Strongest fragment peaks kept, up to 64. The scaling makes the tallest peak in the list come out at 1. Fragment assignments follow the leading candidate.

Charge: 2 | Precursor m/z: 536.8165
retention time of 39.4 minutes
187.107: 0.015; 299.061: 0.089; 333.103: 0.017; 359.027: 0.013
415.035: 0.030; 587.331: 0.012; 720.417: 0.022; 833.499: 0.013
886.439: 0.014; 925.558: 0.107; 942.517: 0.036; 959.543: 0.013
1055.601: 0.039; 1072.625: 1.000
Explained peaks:
959.543: y8
942.517: y8-NH3
720.417: b6-NH3
833.499: b7-NH3
1072.625: prec
Likeliest peptide: LPRDRVLGF, 60%
Precursor neutral mass: 1071.618 Da

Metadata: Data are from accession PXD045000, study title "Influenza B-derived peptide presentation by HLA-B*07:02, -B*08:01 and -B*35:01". The specimen is from Homo sapiens. Recorded for this sample: strain: C1R.B*07:02; material: B-lymphoblastoid cells; genotype: transfected with HLA-B*07:02; treatment: uninfected; extract: HLA class I peptides immunopurified with W6/32 antibody; fraction: pool 2. Was there a digestion step? No, the peptides were measured without protease treatment. Acquisition was done on Q Exactive.